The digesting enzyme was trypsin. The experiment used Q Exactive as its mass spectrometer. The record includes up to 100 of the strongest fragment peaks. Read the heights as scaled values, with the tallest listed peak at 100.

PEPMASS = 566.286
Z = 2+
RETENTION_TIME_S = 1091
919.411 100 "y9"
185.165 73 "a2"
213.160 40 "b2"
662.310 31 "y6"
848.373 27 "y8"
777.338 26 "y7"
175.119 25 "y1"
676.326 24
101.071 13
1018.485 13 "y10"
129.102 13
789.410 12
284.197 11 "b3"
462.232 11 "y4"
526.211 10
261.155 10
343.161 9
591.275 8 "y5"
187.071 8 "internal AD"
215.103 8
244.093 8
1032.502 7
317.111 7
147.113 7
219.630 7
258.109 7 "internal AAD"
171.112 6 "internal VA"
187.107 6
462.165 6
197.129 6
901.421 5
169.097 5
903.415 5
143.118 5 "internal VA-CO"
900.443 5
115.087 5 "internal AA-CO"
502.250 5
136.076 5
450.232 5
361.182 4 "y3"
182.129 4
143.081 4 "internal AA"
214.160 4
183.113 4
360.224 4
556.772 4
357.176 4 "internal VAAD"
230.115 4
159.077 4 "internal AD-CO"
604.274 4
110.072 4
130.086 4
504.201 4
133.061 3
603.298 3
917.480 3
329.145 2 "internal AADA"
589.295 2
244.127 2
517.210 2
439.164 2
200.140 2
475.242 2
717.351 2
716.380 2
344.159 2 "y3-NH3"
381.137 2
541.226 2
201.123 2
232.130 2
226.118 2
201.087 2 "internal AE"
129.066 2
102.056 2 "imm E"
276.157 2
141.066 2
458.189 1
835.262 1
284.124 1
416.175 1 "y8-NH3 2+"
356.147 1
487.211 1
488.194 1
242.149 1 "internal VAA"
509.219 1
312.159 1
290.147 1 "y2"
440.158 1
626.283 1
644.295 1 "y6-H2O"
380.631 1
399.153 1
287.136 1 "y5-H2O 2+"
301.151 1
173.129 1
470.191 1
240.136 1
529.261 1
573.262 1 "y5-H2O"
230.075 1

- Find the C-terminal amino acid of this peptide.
  Arginine, symbol R.

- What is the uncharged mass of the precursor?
  Taking the proton mass 1.00728 off the m/z and then multiplying by 2 gives 1130.557 Da.

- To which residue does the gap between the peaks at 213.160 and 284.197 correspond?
  The gap comes to 71.037. The residue that fits is alanine (A), residue mass 71.037.

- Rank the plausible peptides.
  IVAADAETADR
Match confidence: 0.99

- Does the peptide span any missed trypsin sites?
  None present.

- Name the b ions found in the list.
  b2 and b3.